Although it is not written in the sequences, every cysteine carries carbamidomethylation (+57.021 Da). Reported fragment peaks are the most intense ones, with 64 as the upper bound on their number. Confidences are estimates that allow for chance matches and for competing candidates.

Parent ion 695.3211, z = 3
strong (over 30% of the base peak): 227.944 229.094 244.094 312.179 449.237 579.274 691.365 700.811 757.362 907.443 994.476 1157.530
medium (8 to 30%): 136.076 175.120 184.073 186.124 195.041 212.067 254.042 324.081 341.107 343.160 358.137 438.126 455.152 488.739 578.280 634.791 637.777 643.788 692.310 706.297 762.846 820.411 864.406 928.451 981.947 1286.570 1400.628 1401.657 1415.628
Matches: {"NNENVINEYSSELEHHR": 0.99}
Calculated monoisotopic mass: 2082.9355 Da
Precursor mass error: +2.9 ppm
Matched intensity: 74%
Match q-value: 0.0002
Protein: Fibrinogen beta chain (Fgb, G5BML3)
Position in protein: 151-167
Order not fixed by the main ion series: N4-V5
Labelled peaks:
| m/z | ion |
|---|---|
| 994.476 | y8+ |
| 700.811 | y11++ |
| 1157.530 | y9+ |
| 757.362 | y12++ |
| 244.094 | int(NE) |
| 449.237 | y3+ |
| 579.274 | y9++ |
| 229.094 | b2+ |
| 907.443 | y7+ |
| 312.179 | y2+ |
| 691.365 | y5+ |
| 1400.628 | y11+ |
| 578.280 | y4+ |
| 212.067 | b2-NH3+ |
| 358.137 | b3+ |
| 1286.570 | y10+ |
| 175.120 | y1+ |
| 136.076 | Imm-Y |
| 634.791 | y10-H2O++ |
| 643.788 | y10++ |
| 455.152 | b4-NH3+ |
| 341.107 | b3-NH3+ |
| 820.411 | y6+ |
| 343.160 | int(ENV) |
| 692.310 | y11-NH3++ |
| 488.739 | y8-H2O++ |

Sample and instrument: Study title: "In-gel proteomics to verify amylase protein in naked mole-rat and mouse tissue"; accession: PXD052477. Organisms in this study: Mus musculus and Heterocephalus glaber. Tissue homogenized in RIPA, SDS-PAGE, gel bands (22-65 kDa) excised, reduced, alkylated, trypsin digested, StageTip cleanup; nanoLC C18 on Orbitrap Exploris 480 with FAIMS (-40/-60 V), DDA top 12. The sample: extract: in-gel tryptic digest. The protease here was trypsin. Instrument and fragmentation method: Orbitrap Exploris 480, HCD.